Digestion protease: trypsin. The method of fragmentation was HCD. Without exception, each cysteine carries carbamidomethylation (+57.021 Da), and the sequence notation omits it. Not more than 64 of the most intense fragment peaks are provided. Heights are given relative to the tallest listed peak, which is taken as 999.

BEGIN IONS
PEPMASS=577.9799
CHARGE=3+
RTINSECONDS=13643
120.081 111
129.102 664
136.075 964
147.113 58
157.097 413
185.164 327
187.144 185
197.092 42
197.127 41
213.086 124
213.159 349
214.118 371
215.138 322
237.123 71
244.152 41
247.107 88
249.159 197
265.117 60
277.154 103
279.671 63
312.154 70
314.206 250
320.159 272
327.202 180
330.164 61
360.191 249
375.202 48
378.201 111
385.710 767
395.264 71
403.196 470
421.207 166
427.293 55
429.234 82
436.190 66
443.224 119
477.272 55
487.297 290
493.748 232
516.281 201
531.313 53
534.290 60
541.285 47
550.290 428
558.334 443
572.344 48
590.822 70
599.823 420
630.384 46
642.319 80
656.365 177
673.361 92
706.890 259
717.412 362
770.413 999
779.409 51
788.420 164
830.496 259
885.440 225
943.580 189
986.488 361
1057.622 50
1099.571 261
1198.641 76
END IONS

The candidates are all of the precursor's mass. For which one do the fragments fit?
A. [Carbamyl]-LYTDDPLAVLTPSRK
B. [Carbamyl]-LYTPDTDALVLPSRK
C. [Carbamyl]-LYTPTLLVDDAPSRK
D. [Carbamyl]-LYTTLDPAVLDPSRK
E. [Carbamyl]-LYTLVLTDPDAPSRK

Answer: E ([Carbamyl]-LYTLVLTDPDAPSRK). Match counts for b and y ions: 9 for A, 9 for B, 12 for C, 9 for D and 23 for E.

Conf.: 99%
Fragment ions:
129.102 → a1
136.075 → immonium Y
147.113 → y1
157.097 → b1
185.164 → LV-CO internal
187.144 → TL-CO internal
197.127 → TL-H2O internal
213.086 → DP internal
213.159 → LV internal
215.138 → TL internal
237.123 → YT-CO internal
244.152 → y4++
247.107 → YT-H2O internal
265.117 → YT internal
279.671 → y5++
312.154 → LTD-H2O internal
314.206 → TLV internal
320.159 → b2
330.164 → LTD internal
360.191 → YTL-H2O internal
378.201 → YTL internal
385.710 → y7++
403.196 → b3-H2O
421.207 → b3
427.293 → TLVL internal
429.234 → VLTD internal
443.224 → y8++
477.272 → YTLV internal
487.297 → y4
493.748 → y9++
516.281 → b4-H2O
534.290 → b4
541.285 → y10-H2O++
550.290 → y10++
558.334 → y5
590.822 → y11-H2O++
599.823 → y11++
656.365 → y12++
673.361 → y6
706.890 → y13++
770.413 → y7
779.409 → y14-H2O++
788.420 → y14++
885.440 → y8
986.488 → y9
1099.571 → y10
1198.641 → y11